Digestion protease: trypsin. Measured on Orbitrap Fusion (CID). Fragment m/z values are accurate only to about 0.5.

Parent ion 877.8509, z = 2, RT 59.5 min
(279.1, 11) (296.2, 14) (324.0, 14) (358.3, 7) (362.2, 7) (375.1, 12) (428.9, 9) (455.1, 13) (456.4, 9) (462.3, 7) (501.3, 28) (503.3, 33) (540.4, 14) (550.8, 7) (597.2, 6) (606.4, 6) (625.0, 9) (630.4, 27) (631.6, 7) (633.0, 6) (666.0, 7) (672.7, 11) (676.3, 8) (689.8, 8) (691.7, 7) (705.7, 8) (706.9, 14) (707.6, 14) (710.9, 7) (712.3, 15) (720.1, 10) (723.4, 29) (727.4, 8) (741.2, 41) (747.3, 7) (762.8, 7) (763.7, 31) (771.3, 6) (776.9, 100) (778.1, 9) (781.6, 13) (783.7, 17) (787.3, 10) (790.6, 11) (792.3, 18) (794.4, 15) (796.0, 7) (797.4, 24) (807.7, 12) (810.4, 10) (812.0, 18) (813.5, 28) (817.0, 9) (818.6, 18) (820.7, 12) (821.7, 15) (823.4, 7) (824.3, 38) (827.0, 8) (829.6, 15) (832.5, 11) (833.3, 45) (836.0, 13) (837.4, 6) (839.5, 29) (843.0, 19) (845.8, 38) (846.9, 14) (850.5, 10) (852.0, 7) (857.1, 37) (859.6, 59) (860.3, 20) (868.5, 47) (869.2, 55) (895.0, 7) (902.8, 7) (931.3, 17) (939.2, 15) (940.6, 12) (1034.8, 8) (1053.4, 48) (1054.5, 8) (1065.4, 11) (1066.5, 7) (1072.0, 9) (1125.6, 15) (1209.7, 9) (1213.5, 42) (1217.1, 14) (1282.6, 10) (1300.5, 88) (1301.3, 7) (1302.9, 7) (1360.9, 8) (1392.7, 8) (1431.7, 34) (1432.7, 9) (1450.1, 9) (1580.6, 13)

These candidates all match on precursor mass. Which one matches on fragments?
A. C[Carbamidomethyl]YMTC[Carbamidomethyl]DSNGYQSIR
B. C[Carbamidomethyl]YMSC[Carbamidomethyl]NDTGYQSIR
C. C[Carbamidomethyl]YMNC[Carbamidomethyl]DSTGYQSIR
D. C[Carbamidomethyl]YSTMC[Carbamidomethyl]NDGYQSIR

Answer: B
The matched b and y ions number 12 for A, 15 for B, 13 for C and 9 for D.

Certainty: firm, 99%
Ion assignments: 375.1 = y3, 503.3 = y4, 723.4 = y6, 824.3 = y7, 1053.4 = y9, 1213.5 = y10, 1300.5 = y11, 1431.7 = y12, 324.0 = b2, 455.1 = b3, 931.3 = b7, 1580.6 = b13, 358.3 = y3-NH3, 296.2 = a2, 869.2 = prec-H2O^2, 1054.5 = y9+i, 1301.3 = y11+i, 1432.7 = y12+i